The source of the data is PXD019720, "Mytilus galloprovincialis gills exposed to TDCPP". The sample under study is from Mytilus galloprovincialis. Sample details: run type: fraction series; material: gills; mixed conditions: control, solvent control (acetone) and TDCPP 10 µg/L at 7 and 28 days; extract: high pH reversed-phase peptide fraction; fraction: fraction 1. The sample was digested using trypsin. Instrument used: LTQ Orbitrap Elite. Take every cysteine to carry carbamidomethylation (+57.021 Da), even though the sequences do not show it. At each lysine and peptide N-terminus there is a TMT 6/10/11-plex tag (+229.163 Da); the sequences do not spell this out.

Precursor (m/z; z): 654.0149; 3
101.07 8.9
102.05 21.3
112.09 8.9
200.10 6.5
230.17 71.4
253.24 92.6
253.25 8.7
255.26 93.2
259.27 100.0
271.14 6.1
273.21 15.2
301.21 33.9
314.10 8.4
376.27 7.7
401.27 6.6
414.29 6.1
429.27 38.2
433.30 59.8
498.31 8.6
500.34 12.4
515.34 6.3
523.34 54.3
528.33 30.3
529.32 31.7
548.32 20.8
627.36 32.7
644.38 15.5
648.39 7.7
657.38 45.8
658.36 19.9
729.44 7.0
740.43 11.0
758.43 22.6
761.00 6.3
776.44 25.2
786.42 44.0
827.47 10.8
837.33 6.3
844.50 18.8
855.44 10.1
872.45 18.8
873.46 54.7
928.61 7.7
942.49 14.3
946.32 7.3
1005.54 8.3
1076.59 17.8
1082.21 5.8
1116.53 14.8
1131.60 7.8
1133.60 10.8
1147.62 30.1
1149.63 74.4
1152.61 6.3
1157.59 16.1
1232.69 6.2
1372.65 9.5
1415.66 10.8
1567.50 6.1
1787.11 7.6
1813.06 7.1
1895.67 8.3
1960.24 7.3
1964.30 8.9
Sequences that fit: {"AQVEESQDSIEALRR": "near certain"}
PTMs: only the fixed ones
Cleavages seen: 9 of 14
Protein match: Myosin heavy chain 6/7 (MGAL_10B042719, A0A8B6H7X6)
Position in protein: 3076-3090
Measured neutral mass: 1959.023 Da
Residues whose order the peaks leave open: Q7-D8, S9-I10, A12-R15
Fragment ions:
515.34 y4
644.38 y5
844.50 y7
301.21 b1
429.27 b2
528.33 b3
657.38 b4
786.42 b5
873.46 b6
1116.53 b8
498.31 y4-NH3
627.36 y5-NH3
740.43 y6-NH3
827.47 y7-NH3
942.49 y8-NH3
1157.59 y10-NH3
1415.66 y12-NH3
855.44 b6-H2O
273.21 a1
401.27 a2
500.34 a3
758.43 a5
101.07 imm. Q
102.05 imm. E
112.09 imm. R-NH3
230.17 tag ion